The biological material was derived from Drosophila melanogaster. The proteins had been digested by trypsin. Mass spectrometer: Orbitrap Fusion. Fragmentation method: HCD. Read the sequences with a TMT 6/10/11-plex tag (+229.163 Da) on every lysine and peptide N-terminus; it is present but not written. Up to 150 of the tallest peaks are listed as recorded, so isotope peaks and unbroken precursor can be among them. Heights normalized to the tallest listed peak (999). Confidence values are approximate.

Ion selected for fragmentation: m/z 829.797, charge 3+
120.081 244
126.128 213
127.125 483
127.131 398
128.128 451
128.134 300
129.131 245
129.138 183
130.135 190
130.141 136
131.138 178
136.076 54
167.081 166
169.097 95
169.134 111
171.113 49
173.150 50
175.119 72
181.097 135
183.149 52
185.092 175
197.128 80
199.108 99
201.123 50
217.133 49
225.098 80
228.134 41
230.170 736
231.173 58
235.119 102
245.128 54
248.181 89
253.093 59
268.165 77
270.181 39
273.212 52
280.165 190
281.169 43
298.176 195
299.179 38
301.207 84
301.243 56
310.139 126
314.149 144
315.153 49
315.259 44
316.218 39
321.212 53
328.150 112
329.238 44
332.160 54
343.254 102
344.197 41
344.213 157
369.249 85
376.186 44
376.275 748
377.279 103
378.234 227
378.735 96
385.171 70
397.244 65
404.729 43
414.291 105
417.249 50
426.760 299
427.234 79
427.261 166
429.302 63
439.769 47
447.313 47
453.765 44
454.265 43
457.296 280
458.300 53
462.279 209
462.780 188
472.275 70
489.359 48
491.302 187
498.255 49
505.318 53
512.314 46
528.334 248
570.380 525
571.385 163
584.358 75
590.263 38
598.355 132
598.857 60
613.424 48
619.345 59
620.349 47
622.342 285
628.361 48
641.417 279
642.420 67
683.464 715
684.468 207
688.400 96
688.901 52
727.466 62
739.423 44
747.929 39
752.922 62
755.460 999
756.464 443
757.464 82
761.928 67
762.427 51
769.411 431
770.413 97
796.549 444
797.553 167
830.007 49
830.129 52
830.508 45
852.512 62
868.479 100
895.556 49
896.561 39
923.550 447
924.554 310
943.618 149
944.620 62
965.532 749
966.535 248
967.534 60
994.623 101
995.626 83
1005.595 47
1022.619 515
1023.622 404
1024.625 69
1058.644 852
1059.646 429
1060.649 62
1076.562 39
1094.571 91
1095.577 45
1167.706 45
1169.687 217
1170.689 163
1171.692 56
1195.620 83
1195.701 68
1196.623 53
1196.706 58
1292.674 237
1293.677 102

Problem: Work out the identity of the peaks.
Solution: 376.275 -> y1+, 491.302 -> y2+, 622.342 -> y3+, 769.411 -> y4+, 868.479 -> y5+, 965.532 -> y6+, 1094.571 -> y7+, 1195.620 -> y8+, 1292.674 -> y9+, 344.213 -> b1+, 457.296 -> b2+, 570.380 -> b3+, 683.464 -> b4+, 796.549 -> b5+, 943.618 -> b6+, 1058.644 -> b7+, 1195.701 -> b8+, 598.355 -> b8++, 761.928 -> b11++, 1076.562 -> y7-H2O+, 688.400 -> b10-H2O++, 752.922 -> b11-H2O++, 316.218 -> a1+, 429.302 -> a2+, 1167.706 -> a8+, 169.134 -> PV-CO internal, 171.113 -> PT-CO internal, 181.097 -> PT-H2O internal, 197.128 -> PV internal, 199.108 -> PT internal, 225.098 -> DH-CO internal, 235.119 -> HP internal, 253.093 -> DH internal, 310.139 -> PTE-H2O internal, 328.150 -> PTE internal, 344.197 -> PVF internal, 376.186 -> LFD internal, 590.263 -> PVFMD internal, 120.081 -> Imm-F, 230.170 -> tag ion, 126.128 -> reporter ion, 127.125 -> reporter ion, 127.131 -> reporter ion, 128.128 -> reporter ion, 128.134 -> reporter ion, 129.131 -> reporter ion, 129.138 -> reporter ion, 130.135 -> reporter ion, 130.141 -> reporter ion, 131.138 -> reporter ion, 231.173 -> tag ion M+1, 377.279 -> y1+ M+1, 458.300 -> b2+ M+1, 571.385 -> b3+ M+1, 598.857 -> b8++ M+1, 684.468 -> b4+ M+1, 688.901 -> b10-H2O++ M+1, 762.427 -> b11++ M+1, 770.413 -> y4+ M+1, 797.553 -> b5+ M+1, 944.620 -> b6+ M+1, 966.535 -> y6+ M+1, 967.534 -> y6+ M+2, 1059.646 -> b7+ M+1, 1060.649 -> b7+ M+2, 1095.577 -> y7+ M+1, 1196.623 -> y8+ M+1, 1196.706 -> b8+ M+1, 1293.677 -> y9+ M+1

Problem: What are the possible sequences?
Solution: NLLLLFDHPTEPVFMDK (near certain)